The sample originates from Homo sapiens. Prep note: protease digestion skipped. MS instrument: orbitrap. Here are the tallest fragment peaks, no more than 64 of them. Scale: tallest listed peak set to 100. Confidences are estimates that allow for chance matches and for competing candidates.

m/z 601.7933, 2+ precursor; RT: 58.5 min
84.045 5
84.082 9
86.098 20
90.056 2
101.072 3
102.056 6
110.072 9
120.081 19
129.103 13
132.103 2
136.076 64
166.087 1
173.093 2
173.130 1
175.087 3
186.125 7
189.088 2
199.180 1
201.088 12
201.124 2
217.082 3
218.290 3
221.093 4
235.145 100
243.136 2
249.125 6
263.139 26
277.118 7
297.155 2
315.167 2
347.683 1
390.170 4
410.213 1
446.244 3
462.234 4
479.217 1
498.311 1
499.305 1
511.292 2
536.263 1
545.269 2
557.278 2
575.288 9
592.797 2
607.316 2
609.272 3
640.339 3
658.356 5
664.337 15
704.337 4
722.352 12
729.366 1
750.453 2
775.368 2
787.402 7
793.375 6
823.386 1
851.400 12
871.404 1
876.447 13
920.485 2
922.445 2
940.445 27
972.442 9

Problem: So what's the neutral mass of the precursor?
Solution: It comes to 1201.572 Da, via (m/z − 1.00728) × 2.

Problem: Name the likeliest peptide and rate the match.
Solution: YVFEGKM(ox)LEA
Reliability: 0.99

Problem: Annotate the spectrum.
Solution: 90.06 is y1+ | 479.22 is y4+ | 607.32 is y5+ | 664.34 is y6+ | 793.38 is y7+ | 940.45 is y8+ | 263.14 is b2+ | 410.21 is b3+ | 871.40 is b7+ | 557.28 is b9++ | 201.09 is y2-H2O+ | 775.37 is y7-H2O+ | 876.45 is y8-CH4SO+ | 922.45 is y8-H2O+ | 920.49 is b8-CH4SO+ | 235.15 is a2+ | 592.80 is p-H2O++ | 186.13 is GK internal | 243.14 is LE internal | 249.13 is FE-CO internal | 277.12 is FE internal | 297.16 is EGK-H2O internal | 315.17 is EGK internal | 390.17 is M(ox)LE internal | 446.24 is GKM(ox)L internal | 462.23 is FEGK internal | 84.05 is E-H2O immonium | 84.08 is K-NH3 immonium | 86.10 is L/I immonium | 102.06 is E immonium | 120.08 is F immonium | 136.08 is Y immonium

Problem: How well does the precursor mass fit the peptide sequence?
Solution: Calculated m/z: 601.7917; error: +2.6 ppm.

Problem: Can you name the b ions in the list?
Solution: b2, b3, b7 and b9.